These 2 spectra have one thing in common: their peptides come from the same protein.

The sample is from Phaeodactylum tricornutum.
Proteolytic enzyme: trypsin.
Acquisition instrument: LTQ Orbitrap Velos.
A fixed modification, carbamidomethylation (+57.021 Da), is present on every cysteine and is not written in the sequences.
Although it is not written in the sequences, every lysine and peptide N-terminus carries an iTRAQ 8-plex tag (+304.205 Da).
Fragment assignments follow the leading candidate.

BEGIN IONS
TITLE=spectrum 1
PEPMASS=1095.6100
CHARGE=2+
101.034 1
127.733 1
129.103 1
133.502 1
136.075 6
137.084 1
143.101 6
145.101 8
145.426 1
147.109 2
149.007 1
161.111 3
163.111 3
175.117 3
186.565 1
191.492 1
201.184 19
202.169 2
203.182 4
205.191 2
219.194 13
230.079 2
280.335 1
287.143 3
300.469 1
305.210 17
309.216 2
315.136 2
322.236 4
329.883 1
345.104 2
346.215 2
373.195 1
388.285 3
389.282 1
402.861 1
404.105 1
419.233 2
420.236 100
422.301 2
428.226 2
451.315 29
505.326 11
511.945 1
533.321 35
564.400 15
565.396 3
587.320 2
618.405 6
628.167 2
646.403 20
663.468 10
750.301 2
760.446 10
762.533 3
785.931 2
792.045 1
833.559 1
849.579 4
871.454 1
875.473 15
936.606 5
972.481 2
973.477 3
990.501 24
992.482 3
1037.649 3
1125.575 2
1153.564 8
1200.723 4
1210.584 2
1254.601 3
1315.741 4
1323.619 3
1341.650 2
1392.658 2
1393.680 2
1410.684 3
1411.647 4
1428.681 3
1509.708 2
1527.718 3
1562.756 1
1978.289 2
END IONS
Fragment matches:
136.075,immonium Y
305.210,intact tag
345.104,int NDD
420.236,b1
451.315,y1
505.326,a2
533.321,b2
564.400,y2
618.405,a3
646.403,b3
663.468,y3
760.446,b4
762.533,y4
849.579,y5
875.473,b5
936.606,y6
972.481,b6-H2O
973.477,b6-NH3
990.501,b6
1037.649,y7
1125.575,a7
1153.564,b7
1200.723,y8
1254.601,b8
1315.741,y9
1323.619,b9-H2O
1341.650,b9
1410.684,b10-H2O
1411.647,b10-NH3
1428.681,b10
1509.708,b11-H2O
1527.718,b11
Top candidate: DLLNDDYTSSVVLK
Confidence: 0.99

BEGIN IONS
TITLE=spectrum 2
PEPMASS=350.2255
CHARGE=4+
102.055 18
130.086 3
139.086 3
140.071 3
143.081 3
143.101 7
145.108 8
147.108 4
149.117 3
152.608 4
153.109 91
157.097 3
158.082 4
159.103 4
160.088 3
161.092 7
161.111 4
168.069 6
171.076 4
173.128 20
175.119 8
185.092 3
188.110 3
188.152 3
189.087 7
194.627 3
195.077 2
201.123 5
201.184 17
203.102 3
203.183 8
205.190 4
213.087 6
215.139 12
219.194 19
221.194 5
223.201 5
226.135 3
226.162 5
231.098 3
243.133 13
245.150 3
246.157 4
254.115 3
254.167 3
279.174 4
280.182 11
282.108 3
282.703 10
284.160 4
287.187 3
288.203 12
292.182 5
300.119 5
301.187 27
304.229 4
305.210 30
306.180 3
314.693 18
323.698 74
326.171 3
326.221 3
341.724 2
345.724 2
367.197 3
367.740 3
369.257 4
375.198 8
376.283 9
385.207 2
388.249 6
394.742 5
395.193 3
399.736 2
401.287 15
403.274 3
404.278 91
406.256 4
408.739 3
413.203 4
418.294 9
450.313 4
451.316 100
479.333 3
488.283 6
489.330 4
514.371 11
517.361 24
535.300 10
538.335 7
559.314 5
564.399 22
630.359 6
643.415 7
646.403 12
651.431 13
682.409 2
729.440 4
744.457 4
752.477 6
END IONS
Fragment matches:
102.055,immonium E
226.162,y1^2+
282.703,y2^2+
305.210,intact tag
326.221,y3^2+
345.724,parent-H2O^4+
367.740,y4-H2O^2+
376.283,a1
404.278,b1
451.316,y1
517.361,b2
564.399,y2
646.403,b3
651.431,y3
729.440,b4-H2O
752.477,y4
Top candidate: VLETSLK
Confidence: 0.99

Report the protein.
Uncharacterized protein (PHATRDRAFT_50236, B7GDE6).

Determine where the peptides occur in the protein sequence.
DLLNDDYTSSVVLK (14-27), VLETSLK (76-82).

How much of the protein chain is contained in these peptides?
Covered residues: 21/264 (8%).